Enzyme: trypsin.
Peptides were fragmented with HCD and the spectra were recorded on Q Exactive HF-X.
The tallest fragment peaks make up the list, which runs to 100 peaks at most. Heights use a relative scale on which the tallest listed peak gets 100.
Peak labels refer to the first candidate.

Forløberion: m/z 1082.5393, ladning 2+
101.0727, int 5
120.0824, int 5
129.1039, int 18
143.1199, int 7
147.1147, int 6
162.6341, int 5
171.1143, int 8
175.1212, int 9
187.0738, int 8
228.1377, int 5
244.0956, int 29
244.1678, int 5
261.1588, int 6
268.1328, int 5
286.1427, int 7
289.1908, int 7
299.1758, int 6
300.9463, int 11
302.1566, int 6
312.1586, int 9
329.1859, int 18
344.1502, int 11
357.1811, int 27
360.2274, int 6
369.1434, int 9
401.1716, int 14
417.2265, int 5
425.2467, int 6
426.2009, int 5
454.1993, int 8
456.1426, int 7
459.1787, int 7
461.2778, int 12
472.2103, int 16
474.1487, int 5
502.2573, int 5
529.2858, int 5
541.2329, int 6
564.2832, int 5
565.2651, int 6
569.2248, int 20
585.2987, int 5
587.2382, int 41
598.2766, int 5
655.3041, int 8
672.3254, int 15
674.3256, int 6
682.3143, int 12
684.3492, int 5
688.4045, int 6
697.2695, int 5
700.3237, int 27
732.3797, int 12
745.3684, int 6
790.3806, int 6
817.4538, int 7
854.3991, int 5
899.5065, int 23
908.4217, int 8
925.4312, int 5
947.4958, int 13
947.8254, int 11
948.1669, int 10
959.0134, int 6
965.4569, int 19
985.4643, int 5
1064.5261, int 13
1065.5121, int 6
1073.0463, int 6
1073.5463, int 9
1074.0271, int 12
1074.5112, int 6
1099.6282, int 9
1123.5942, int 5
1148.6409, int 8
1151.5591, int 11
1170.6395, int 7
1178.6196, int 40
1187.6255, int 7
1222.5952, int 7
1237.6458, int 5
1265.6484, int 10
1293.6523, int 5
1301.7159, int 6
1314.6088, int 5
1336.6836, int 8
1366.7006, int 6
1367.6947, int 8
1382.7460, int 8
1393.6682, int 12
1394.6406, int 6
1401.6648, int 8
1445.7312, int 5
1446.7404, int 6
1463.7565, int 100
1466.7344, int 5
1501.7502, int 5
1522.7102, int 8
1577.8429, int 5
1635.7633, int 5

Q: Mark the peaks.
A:
| m/z | ion |
|---|---|
| 175.1212 | y1 +R |
| 417.2265 | y4 +AGN |
| 674.3256 | y6 +EQ |
| 745.3684 | y7 +A |
| 965.4569 | y9 +GY |
| 1064.5261 | y10 +V |
| 1151.5591 | y11 +S |
| 1222.5952 | y12 +A |
| 1393.6682 | y14 +GN |
| 1522.7102 | y15 +E |
| 171.1143 | b2 +LG |
| 302.1566 | b3 +M |
| 529.2858 | b5 +VQ |
| 143.1199 | a2 |
| 1073.5463 | precursor-H2O^2+ |
| 1074.0271 | precursor-NH3^2+ |
| 101.0727 | immonium Q |

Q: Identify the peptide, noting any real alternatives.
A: LGMVQLEGNASVGYAEQAGNR 0.99
Apparently also in the isolation window: DAGIDDLPTSPTYEQVTAAAK (2+, m/z 1082.04): y1 147.1147, b2 187.0738, b3 244.0956, y3 289.1908, b4 357.1811, y4 360.2274, y5 461.2778, b5 472.2103, b6 587.2382, y7 688.4045, b7 700.3237, y8 817.4538, b10 985.4643, y11 1178.6196, y12 1265.6484, y13 1366.7006, y14 1463.7565